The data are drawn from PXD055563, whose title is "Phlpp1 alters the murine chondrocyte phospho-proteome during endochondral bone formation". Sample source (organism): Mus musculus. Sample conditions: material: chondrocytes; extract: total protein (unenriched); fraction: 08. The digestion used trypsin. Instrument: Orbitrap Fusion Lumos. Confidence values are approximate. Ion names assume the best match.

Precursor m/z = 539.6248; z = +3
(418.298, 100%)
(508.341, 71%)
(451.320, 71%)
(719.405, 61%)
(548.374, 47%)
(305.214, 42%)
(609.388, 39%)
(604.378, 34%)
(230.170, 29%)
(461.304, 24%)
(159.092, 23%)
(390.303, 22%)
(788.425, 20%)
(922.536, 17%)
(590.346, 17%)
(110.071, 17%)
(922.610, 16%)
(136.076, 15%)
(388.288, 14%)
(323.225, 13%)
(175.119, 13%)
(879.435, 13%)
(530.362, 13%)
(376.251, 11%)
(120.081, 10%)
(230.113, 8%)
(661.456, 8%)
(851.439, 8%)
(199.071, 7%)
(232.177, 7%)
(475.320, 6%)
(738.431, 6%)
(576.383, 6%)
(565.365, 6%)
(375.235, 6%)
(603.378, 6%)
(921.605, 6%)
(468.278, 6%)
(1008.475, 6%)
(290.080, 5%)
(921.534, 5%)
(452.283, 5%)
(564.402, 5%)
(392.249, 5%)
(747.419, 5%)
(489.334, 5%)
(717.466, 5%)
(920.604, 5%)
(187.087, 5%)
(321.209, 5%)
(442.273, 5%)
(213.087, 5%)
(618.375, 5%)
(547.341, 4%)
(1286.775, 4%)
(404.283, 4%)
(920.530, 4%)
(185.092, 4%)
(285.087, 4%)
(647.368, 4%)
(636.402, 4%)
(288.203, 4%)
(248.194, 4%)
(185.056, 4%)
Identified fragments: 159.092 is W immonium | 290.080 is C[Carbamidomethyl]E internal | 305.214 is tag ion | 390.303 is a1 | 418.298 is b1 | 451.320 is y1 | 508.341 is y2 | 576.383 is a2 | 604.378 is b2 | 609.388 is y3 | 719.405 is b3 | 738.431 is y4 | 851.439 is a4 | 879.435 is b4 | 1008.475 is b5
Putative IDs:
- [TMTpro]-LWDC[Carbamidomethyl]ETGK[TMTpro] - 0.99
Mods: a TMTpro tag on the N-terminus, carbamidomethylation on C4 and a TMTpro tag on K8 | Chemical formula: C59[13C]14H115N13[15N]4O21S | Monoisotopic mass: 1615.8525 Da | Precursor mass error: +0.0 ppm | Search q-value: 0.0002 | Species: Mus musculus